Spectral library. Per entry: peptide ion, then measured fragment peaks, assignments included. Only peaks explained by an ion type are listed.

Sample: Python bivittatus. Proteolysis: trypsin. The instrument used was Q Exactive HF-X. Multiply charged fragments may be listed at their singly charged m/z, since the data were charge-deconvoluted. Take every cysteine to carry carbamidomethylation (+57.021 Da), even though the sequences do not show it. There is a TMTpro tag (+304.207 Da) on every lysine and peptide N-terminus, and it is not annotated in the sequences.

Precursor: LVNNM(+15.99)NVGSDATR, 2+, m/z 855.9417
175.119 15 y1
259.140 7 y2-NH3
305.214 11 cleaved tag
347.203 42 y3
390.303 12 a1
418.298 36 b1
462.230 3 y4
489.372 3 a2
517.367 17 b2
606.284 8 y6
631.410 8 b3
705.352 4 y7
717.458 6 a4
745.452 7 b4
802.368 3 y8-NH3
819.395 6 y8
828.490 3 b5-CH4SO
892.488 3 b5
902.432 5 y9-CH4SO
942.532 5 b6-CH4SO
1016.475 5 y10-CH4SO
1041.601 6 b7-CH4SO
1130.518 14 y11-CH4SO
1194.518 5 y11
1229.586 18 y12-CH4SO
1293.584 7 y12
1300.683 7 b10-CH4SO
1364.679 3 b10
1417.714 10 b11-H2O
1518.749 10 b12-H2O
1710.876 100 parent
Match confidence: secure

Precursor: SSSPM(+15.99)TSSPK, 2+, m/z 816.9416
305.214 11 cleaved tag
364.252 3 a1
392.246 15 b1
451.320 7 y1
479.278 11 b2
538.315 10 a3
548.302 6 b3-H2O
548.373 62 y2
566.310 32 b3
635.404 15 y3
722.436 15 y4
746.399 5 b5-CH4SO
806.457 4 y5-NH3
810.399 3 b5
823.484 10 y5
847.452 8 b6-CH4SO
911.448 3 b6
934.477 8 b7-CH4SO
998.481 7 b7
1003.574 23 y7-CH4SO
1021.512 17 b8-CH4SO
1067.498 5 b8-H2O
1067.572 9 y7
1085.508 8 b8
1090.602 6 y8-CH4SO
1154.602 3 y8
1177.639 5 y9-CH4SO
1241.637 3 y9
1632.874 100 parent
Match confidence: secure

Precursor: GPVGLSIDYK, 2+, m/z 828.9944
136.076 2 imm. Y
305.214 12 cleaved tag
362.235 20 b1
451.320 18 y1
530.362 9 a3
558.357 14 b3
614.381 40 y2
700.467 5 a5
728.462 13 b5
729.410 14 y3
797.485 2 b6-H2O
815.495 10 b6
842.494 7 y4
910.569 4 b7-H2O
928.580 5 b7
929.526 14 y5
1043.606 28 b8
1099.632 14 y7
1206.669 6 b9
1295.753 9 y9
1656.981 100 parent
Match confidence: secure

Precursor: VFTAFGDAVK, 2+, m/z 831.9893
120.081 4 imm. F
305.214 35 cleaved tag
376.288 23 a1
404.283 57 b1
451.320 57 y1
523.357 3 a2
550.388 14 y2
551.352 20 b2
621.426 37 y3
652.399 20 b3
695.441 3 a4
705.425 5 b4-H2O
723.436 25 b4
736.452 6 y4
793.474 20 y5
842.508 5 a5
870.504 15 b5
927.527 6 b6
940.542 19 y6
1011.579 12 y7
1014.560 4 a7
1042.553 32 b7
1112.628 9 y8
1113.585 18 b8
1212.659 17 b9
1259.696 22 y9
1662.972 100 parent
Match confidence: secure

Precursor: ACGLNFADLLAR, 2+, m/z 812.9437
120.081 6 imm. F
158.092 3 y1-NH3
175.119 21 y1
229.130 4 y2-NH3
246.156 3 y2
305.215 6 cleaved tag
334.140 2 FAD internal
342.214 2 y3-NH3
348.256 6 a1
359.240 3 y3
376.251 12 b1
448.183 2 NFAD internal
472.324 61 y4
508.287 2 a2
536.283 5 b2
570.324 2 y5-NH3
587.352 4 y5
593.303 6 b3
658.390 2 y6
678.394 2 a4
706.388 7 b4
805.458 4 y7
820.430 12 b5
902.474 3 y8-NH3
919.501 5 y8
967.499 11 b6
1032.580 2 y9
1038.537 2 b7
1089.604 9 y10
1136.537 2 b8-NH3
1153.563 21 b8
1232.614 1 y11-NH3
1249.635 13 y11
1266.647 4 b9
1379.740 2 b10
1624.879 100 parent
Match confidence: secure

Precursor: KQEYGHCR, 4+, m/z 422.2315
110.072 50 imm. H
112.087 4 imm. R-NH3
136.076 84 imm. Y
158.093 4 y1-NH3
167.093 5 GH-CO internal
175.119 23 y1
195.088 11 GH internal
236.608 27 y3²⁺
298.097 3 HC internal
305.215 25 cleaved tag
318.123 12 y2-NH3
335.150 42 y2
455.182 6 y3-NH3
472.209 29 y3
512.204 7 y4-NH3
529.230 100 y4
675.268 3 y5-NH3
692.294 48 y5
709.522 19 a1
737.516 94 b1
803.325 10 y6-H2O
821.337 19 y6
837.580 11 a2
865.575 61 b2
932.369 10 y7-NH3
949.394 14 y7
966.623 25 a3
977.592 5 b3-NH3
994.618 54 b3
1157.679 4 b4
1214.704 12 b5
1685.898 6 parent
Match confidence: secure